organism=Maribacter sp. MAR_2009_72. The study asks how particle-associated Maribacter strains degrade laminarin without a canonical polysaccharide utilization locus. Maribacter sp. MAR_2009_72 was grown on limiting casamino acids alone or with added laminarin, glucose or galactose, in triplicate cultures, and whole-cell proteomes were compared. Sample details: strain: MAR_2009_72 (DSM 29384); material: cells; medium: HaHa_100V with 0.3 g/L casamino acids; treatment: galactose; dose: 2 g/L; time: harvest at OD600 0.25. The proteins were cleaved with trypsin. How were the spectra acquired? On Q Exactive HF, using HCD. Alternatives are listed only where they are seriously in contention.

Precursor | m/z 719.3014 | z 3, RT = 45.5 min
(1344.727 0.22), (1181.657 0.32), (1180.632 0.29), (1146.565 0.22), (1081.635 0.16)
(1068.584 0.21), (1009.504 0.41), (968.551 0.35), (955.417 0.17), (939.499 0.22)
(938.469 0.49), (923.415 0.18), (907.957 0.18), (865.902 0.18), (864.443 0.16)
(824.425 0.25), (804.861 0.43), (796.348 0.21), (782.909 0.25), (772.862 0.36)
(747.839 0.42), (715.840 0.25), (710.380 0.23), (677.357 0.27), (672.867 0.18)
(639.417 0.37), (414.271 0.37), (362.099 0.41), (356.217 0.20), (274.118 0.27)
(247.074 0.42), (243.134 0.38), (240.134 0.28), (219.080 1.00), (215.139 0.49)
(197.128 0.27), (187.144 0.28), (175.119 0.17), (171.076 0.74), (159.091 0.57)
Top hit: DMDWNGSGM[+15.9949]HANFSNSTLR [99%]
Mods: oxidation on M9
Formula: C88H130N28O32S2
Calculated monoisotopic mass: 2154.8847 Da
Error: -1.1 ppm
Explained intensity: 48%
Bond coverage: 10 of 18
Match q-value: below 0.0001
Order taken from the database: D1-M2, G6-M9, S14-L18
Fragment matches: {"Imm-W": 159.09, "y1": 175.12, "a2": 219.08, "b2": 247.07, "b3": 362.10, "y6": 677.36, "y14-CH4SO 2+": 715.84, "y14 2+": 747.84, "y15-CH4SO 2+": 772.86, "y15-NH3 2+": 796.35, "y15 2+": 804.86, "y7": 824.43, "y17-CH4SO 2+": 923.42, "y8": 938.47, "y17 2+": 955.42, "y9": 1009.50, "y10": 1146.57}
Apparently also in the isolation window: LTESYGYYIEYHPKPLGK, charge 3, m/z 720.03; its peaks: b2 215.14, y4 414.27, y6 639.42, y9 1068.58, y11 1344.73